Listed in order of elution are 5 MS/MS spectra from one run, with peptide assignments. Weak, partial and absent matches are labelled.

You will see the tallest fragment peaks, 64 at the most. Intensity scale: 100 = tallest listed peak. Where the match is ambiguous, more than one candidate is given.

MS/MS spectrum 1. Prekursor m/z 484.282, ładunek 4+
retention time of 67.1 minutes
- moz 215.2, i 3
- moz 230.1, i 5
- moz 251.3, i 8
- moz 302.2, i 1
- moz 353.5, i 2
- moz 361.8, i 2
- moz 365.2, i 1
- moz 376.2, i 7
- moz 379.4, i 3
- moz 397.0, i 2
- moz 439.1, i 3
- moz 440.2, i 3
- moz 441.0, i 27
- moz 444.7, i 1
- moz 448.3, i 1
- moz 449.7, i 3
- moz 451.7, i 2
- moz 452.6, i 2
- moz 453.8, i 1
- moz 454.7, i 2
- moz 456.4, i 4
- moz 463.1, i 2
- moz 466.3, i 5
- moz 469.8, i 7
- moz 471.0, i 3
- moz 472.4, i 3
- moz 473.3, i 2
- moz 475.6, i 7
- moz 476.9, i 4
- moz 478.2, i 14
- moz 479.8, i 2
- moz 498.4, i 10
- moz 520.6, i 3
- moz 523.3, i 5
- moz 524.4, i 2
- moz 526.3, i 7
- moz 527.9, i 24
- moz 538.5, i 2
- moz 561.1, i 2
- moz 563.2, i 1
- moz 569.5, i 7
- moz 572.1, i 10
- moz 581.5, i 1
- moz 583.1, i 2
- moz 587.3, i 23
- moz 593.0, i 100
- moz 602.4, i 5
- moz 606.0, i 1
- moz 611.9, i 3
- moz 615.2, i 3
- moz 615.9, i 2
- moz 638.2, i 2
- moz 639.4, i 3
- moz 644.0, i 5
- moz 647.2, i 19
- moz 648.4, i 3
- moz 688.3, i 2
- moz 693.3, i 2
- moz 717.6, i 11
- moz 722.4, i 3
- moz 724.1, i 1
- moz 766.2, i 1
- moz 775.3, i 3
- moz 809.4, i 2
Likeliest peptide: (+229.16)-RDFGSFDK(+229.16)FK(+229.16)
Estimated confidence: almost certain
Mods: a TMT 6/10/11-plex tag on the N-terminus, a TMT 6/10/11-plex tag on K8 and a TMT 6/10/11-plex tag on K10; Share of listed intensity explained: 25%; Cleavages seen: 7 of 9
Ions assigned:
- moz 215.2, i 3, label ?
- moz 230.1, i 5, label ?
- moz 251.3, i 8, label ?
- moz 302.2, i 1, label ?
- moz 353.5, i 2, label ?
- moz 361.8, i 2, label ?
- moz 365.2, i 1, label ?
- moz 376.2, i 7, label y1
- moz 379.4, i 3, label ?
- moz 397.0, i 2, label ?
- moz 439.1, i 3, label ?
- moz 440.2, i 3, label ?
- moz 441.0, i 27, label y3 2+
- moz 444.7, i 1, label ?
- moz 448.3, i 1, label ?
- moz 449.7, i 3, label ?
- moz 451.7, i 2, label ?
- moz 452.6, i 2, label ?
- moz 453.8, i 1, label ?
- moz 454.7, i 2, label ?
- moz 456.4, i 4, label ?
- moz 463.1, i 2, label ?
- moz 466.3, i 5, label ?
- moz 469.8, i 7, label ?
- moz 471.0, i 3, label ?
- moz 472.4, i 3, label ?
- moz 473.3, i 2, label ?
- moz 475.6, i 7, label ?
- moz 476.9, i 4, label ?
- moz 478.2, i 14, label ?
- moz 479.8, i 2, label ?
- moz 498.4, i 10, label y4 2+
- moz 520.6, i 3, label ?
- moz 523.3, i 5, label y2
- moz 524.4, i 2, label y2 13C
- moz 526.3, i 7, label ?
- moz 527.9, i 24, label b7 2+
- moz 538.5, i 2, label ?
- moz 561.1, i 2, label ?
- moz 563.2, i 1, label ?
- moz 569.5, i 7, label ?
- moz 572.1, i 10, label y5 2+
- moz 581.5, i 1, label ?
- moz 583.1, i 2, label ?
- moz 587.3, i 23, label ?
- moz 593.0, i 100, label ?
- moz 602.4, i 5, label ?
- moz 606.0, i 1, label ?
- moz 611.9, i 3, label ?
- moz 615.2, i 3, label ?
- moz 615.9, i 2, label ?
- moz 638.2, i 2, label ?
- moz 639.4, i 3, label ?
- moz 644.0, i 5, label y7 2+
- moz 647.2, i 19, label ?
- moz 648.4, i 3, label ?
- moz 688.3, i 2, label ?
- moz 693.3, i 2, label ?
- moz 717.6, i 11, label y8 2+
- moz 722.4, i 3, label ?
- moz 724.1, i 1, label ?
- moz 766.2, i 1, label ?
- moz 775.3, i 3, label ?
- moz 809.4, i 2, label ?

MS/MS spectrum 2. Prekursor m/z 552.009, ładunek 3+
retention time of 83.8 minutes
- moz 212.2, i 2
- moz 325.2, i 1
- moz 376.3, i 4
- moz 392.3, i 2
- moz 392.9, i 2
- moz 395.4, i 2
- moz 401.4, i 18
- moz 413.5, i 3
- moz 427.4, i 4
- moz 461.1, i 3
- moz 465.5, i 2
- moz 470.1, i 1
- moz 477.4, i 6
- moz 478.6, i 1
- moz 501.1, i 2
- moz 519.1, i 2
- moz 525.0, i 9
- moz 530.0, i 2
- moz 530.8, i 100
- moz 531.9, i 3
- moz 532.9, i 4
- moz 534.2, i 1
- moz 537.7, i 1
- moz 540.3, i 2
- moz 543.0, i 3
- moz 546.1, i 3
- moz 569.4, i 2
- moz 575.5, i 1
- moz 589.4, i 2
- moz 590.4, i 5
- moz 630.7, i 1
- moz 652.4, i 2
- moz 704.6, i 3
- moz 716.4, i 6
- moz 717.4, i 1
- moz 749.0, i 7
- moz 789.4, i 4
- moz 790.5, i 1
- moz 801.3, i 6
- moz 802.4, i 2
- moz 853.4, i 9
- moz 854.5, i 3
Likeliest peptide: (+229.16)-LLLM(+15.99)HPNLTK(+229.16)
Estimated confidence: almost certain
Mods: a TMT 6/10/11-plex tag on the N-terminus, oxidation on M4 and a TMT 6/10/11-plex tag on K10; Share of listed intensity explained: 31%; Cleavages seen: 6 of 9
Ions assigned:
- moz 212.2, i 2, label ?
- moz 325.2, i 1, label ?
- moz 376.3, i 4, label y1
- moz 392.3, i 2, label ?
- moz 392.9, i 2, label ?
- moz 395.4, i 2, label ?
- moz 401.4, i 18, label y5 2+
- moz 413.5, i 3, label ?
- moz 427.4, i 4, label b5 2+
- moz 461.1, i 3, label ?
- moz 465.5, i 2, label ?
- moz 470.1, i 1, label ?
- moz 477.4, i 6, label y2
- moz 478.6, i 1, label ?
- moz 501.1, i 2, label ?
- moz 519.1, i 2, label ?
- moz 525.0, i 9, label ?
- moz 530.0, i 2, label ?
- moz 530.8, i 100, label ?
- moz 531.9, i 3, label ?
- moz 532.9, i 4, label b7 2+
- moz 534.2, i 1, label ?
- moz 537.7, i 1, label ?
- moz 540.3, i 2, label ?
- moz 543.0, i 3, label ?
- moz 546.1, i 3, label parent-H2O 3+
- moz 569.4, i 2, label ?
- moz 575.5, i 1, label ?
- moz 589.4, i 2, label ?
- moz 590.4, i 5, label y3
- moz 630.7, i 1, label ?
- moz 652.4, i 2, label ?
- moz 704.6, i 3, label y4
- moz 716.4, i 6, label b4
- moz 717.4, i 1, label b4 13C
- moz 749.0, i 7, label ?
- moz 789.4, i 4, label ?
- moz 790.5, i 1, label ?
- moz 801.3, i 6, label y5
- moz 802.4, i 2, label y5 13C
- moz 853.4, i 9, label b5
- moz 854.5, i 3, label b5 13C

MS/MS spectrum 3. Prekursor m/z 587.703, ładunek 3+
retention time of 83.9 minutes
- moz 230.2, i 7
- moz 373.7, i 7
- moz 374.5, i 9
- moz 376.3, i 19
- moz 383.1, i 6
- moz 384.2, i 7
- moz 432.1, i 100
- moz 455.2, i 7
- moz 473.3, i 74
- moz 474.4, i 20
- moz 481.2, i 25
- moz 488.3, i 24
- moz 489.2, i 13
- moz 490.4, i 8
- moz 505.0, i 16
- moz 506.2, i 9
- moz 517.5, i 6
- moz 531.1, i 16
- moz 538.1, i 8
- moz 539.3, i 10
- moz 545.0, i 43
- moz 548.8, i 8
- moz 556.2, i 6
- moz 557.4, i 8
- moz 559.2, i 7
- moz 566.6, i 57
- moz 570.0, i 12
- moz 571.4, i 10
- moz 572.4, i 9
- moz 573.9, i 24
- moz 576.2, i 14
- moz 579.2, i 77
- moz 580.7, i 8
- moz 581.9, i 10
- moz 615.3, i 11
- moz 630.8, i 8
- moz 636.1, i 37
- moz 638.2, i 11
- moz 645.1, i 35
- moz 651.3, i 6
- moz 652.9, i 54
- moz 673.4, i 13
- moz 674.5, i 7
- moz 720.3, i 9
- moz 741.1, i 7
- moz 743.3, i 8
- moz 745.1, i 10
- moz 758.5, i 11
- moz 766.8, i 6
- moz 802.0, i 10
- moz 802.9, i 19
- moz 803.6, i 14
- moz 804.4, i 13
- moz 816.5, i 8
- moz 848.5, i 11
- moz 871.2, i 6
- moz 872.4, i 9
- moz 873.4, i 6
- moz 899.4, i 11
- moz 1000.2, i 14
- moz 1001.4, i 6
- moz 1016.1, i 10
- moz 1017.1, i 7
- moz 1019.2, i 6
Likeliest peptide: (+229.16)-K(+229.16)C(+57.02)DLISIPK(+229.16)
Estimated confidence: about even
Ions assigned:
- moz 230.2, i 7, label ?
- moz 373.7, i 7, label ?
- moz 374.5, i 9, label b2 2+
- moz 376.3, i 19, label y1
- moz 383.1, i 6, label ?
- moz 384.2, i 7, label ?
- moz 432.1, i 100, label b3 2+
- moz 455.2, i 7, label y2-H2O
- moz 473.3, i 74, label y2
- moz 474.4, i 20, label y2 13C
- moz 481.2, i 25, label ?
- moz 488.3, i 24, label b4 2+
- moz 489.2, i 13, label ?
- moz 490.4, i 8, label ?
- moz 505.0, i 16, label ?
- moz 506.2, i 9, label ?
- moz 517.5, i 6, label ?
- moz 531.1, i 16, label ?
- moz 538.1, i 8, label ?
- moz 539.3, i 10, label ?
- moz 545.0, i 43, label b5 2+
- moz 548.8, i 8, label ?
- moz 556.2, i 6, label ?
- moz 557.4, i 8, label ?
- moz 559.2, i 7, label ?
- moz 566.6, i 57, label ?
- moz 570.0, i 12, label ?
- moz 571.4, i 10, label ?
- moz 572.4, i 9, label ?
- moz 573.9, i 24, label ?
- moz 576.2, i 14, label ?
- moz 579.2, i 77, label ?
- moz 580.7, i 8, label ?
- moz 581.9, i 10, label parent-H2O 3+
- moz 615.3, i 11, label ?
- moz 630.8, i 8, label ?
- moz 636.1, i 37, label b7-H2O 2+
- moz 638.2, i 11, label ?
- moz 645.1, i 35, label b7 2+
- moz 651.3, i 6, label ?
- moz 652.9, i 54, label ?
- moz 673.4, i 13, label y4
- moz 674.5, i 7, label y4 13C
- moz 720.3, i 9, label ?
- moz 741.1, i 7, label ?
- moz 743.3, i 8, label ?
- moz 745.1, i 10, label ?
- moz 758.5, i 11, label ?
- moz 766.8, i 6, label ?
- moz 802.0, i 10, label ?
- moz 802.9, i 19, label ?
- moz 803.6, i 14, label ?
- moz 804.4, i 13, label ?
- moz 816.5, i 8, label ?
- moz 848.5, i 11, label ?
- moz 871.2, i 6, label ?
- moz 872.4, i 9, label ?
- moz 873.4, i 6, label ?
- moz 899.4, i 11, label ?
- moz 1000.2, i 14, label ?
- moz 1001.4, i 6, label ?
- moz 1016.1, i 10, label ?
- moz 1017.1, i 7, label ?
- moz 1019.2, i 6, label ?

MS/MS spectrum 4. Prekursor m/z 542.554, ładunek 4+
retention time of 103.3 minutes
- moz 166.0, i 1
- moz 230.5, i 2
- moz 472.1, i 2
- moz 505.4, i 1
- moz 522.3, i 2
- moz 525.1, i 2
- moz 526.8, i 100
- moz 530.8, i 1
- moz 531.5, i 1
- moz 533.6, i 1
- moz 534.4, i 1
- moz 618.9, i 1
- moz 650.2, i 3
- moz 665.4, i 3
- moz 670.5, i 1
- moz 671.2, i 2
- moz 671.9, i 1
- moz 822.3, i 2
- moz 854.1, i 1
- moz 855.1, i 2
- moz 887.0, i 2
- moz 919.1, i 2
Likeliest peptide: (+229.16)-LK(+229.16)EIFM(+15.99)QVEDERR
Estimated confidence: highly likely
Mods: a TMT 6/10/11-plex tag on the N-terminus, a TMT 6/10/11-plex tag on K2 and oxidation on M6; Share of listed intensity explained: 5%; Cleavages seen: 3 of 12
Ions assigned:
- moz 166.0, i 1, label ?
- moz 230.5, i 2, label y3 2+
- moz 472.1, i 2, label ?
- moz 505.4, i 1, label ?
- moz 522.3, i 2, label ?
- moz 525.1, i 2, label ?
- moz 526.8, i 100, label ?
- moz 530.8, i 1, label ?
- moz 531.5, i 1, label ?
- moz 533.6, i 1, label ?
- moz 534.4, i 1, label ?
- moz 618.9, i 1, label ?
- moz 650.2, i 3, label ?
- moz 665.4, i 3, label b12 3+
- moz 670.5, i 1, label ?
- moz 671.2, i 2, label ?
- moz 671.9, i 1, label ?
- moz 822.3, i 2, label ?
- moz 854.1, i 1, label ?
- moz 855.1, i 2, label ?
- moz 887.0, i 2, label ?
- moz 919.1, i 2, label b11 2+

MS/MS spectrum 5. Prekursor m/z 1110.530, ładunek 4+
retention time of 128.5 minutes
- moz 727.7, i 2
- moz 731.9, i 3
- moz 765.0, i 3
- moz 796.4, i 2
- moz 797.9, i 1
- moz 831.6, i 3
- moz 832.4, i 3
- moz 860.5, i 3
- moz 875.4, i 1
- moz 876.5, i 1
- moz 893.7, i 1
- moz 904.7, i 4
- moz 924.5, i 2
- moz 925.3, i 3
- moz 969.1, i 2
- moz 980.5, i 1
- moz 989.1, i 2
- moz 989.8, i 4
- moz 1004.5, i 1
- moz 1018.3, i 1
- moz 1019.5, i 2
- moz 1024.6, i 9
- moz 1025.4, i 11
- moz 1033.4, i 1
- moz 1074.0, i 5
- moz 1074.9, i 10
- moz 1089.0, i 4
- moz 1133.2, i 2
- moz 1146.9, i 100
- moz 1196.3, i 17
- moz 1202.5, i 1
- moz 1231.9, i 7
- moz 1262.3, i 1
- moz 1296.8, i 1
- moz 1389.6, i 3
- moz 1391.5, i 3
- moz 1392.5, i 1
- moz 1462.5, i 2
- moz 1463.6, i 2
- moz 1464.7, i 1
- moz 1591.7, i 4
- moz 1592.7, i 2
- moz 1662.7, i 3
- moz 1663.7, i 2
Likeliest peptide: (+229.16)-EEEEEEEEEAEAGEEAVPEEEGPTVVLNPHPSLGYK(+229.16)
Estimated confidence: highly likely
Mods: a TMT 6/10/11-plex tag on the N-terminus and a TMT 6/10/11-plex tag on K36; Share of listed intensity explained: 71%; Cleavages seen: 8 of 35
Ions assigned:
- moz 727.7, i 2, label ?
- moz 731.9, i 3, label ?
- moz 765.0, i 3, label y19 3+
- moz 796.4, i 2, label y5
- moz 797.9, i 1, label ?
- moz 831.6, i 3, label ?
- moz 832.4, i 3, label ?
- moz 860.5, i 3, label ?
- moz 875.4, i 1, label ?
- moz 876.5, i 1, label ?
- moz 893.7, i 1, label ?
- moz 904.7, i 4, label y15 2+
- moz 924.5, i 2, label ?
- moz 925.3, i 3, label ?
- moz 969.1, i 2, label ?
- moz 980.5, i 1, label ?
- moz 989.1, i 2, label ?
- moz 989.8, i 4, label ?
- moz 1004.5, i 1, label ?
- moz 1018.3, i 1, label ?
- moz 1019.5, i 2, label ?
- moz 1024.6, i 9, label y17-H2O 2+ or b16 2+
- moz 1025.4, i 11, label ?
- moz 1033.4, i 1, label ?
- moz 1074.0, i 5, label ?
- moz 1074.9, i 10, label b17 2+
- moz 1089.0, i 4, label y18-H2O 2+
- moz 1133.2, i 2, label ?
- moz 1146.9, i 100, label y19 2+
- moz 1196.3, i 17, label y20 2+
- moz 1202.5, i 1, label ?
- moz 1231.9, i 7, label ?
- moz 1262.3, i 1, label ?
- moz 1296.8, i 1, label ?
- moz 1389.6, i 3, label ?
- moz 1391.5, i 3, label b9
- moz 1392.5, i 1, label b9 13C
- moz 1462.5, i 2, label b10
- moz 1463.6, i 2, label b10 13C
- moz 1464.7, i 1, label ?
- moz 1591.7, i 4, label b11
- moz 1592.7, i 2, label b11 13C
- moz 1662.7, i 3, label b12
- moz 1663.7, i 2, label b12 13C

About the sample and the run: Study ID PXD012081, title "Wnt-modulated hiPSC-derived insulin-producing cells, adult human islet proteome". organism=Homo sapiens. Recorded for this sample: run type: fraction series; material: hiPSC-derived pancreatic endocrine cells and adult pancreatic islets (mixed in TMT pool); extract: basic pH reversed-phase peptide fraction. Peptides were produced with trypsin as the protease. These are CID spectra acquired on Orbitrap Fusion. MS2 resolution: low (0.5 m/z tolerance).